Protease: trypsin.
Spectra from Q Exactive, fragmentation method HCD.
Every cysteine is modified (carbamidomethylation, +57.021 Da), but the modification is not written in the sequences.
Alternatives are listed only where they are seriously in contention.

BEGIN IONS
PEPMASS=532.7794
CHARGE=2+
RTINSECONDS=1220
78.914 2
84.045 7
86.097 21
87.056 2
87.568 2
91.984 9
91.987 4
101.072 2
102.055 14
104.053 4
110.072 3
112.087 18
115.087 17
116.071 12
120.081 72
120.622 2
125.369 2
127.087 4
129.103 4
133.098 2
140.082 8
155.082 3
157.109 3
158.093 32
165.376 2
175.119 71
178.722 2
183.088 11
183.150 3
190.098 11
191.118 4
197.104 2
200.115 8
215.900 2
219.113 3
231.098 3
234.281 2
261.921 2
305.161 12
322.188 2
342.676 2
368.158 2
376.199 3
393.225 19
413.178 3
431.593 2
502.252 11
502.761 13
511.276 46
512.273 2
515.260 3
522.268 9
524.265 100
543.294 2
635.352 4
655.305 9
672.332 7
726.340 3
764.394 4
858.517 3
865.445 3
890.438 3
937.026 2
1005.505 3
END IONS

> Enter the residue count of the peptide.
Number of residues: 8.

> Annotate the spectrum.
175.12 = y1+ | 322.19 = y2+ | 393.23 = y3+ | 522.27 = y4+ | 635.35 = y5+ | 764.39 = y6+ | 865.45 = y7+ | 200.12 = b1+ | 543.29 = b4+ | 672.33 = b5+ | 890.44 = b7+ | 157.11 = y1-H2O+ | 158.09 = y1-NH3+ | 305.16 = y2-NH3+ | 376.20 = y3-NH3+ | 413.18 = b3-NH3+ | 655.31 = b5-NH3+ | 726.34 = b6-NH3+ | 524.27 = prec-NH3++ | 191.12 = int. AF-CO | 219.11 = int. AF | 231.10 = int. TE | 84.05 = imm. E-H2O | 86.10 = imm. L/I | 102.06 = imm. E | 112.09 = imm. R-NH3 | 120.08 = imm. F

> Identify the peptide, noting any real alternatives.
[+43.0058]-RTELEAFR
Confidence: probable, 85%

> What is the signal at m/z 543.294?
Ion: b4+. m/z: 543.294. Corresponds to the first 4 residues (RTEL), charge 1+.

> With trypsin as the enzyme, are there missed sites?
The count is 1, after R1.

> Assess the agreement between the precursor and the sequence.
Calculated m/z: 532.7778; error: +3.0 ppm.

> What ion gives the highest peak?
Ion: prec-NH3++. m/z: 524.265. Corresponds to the whole peptide after loss of ammonia.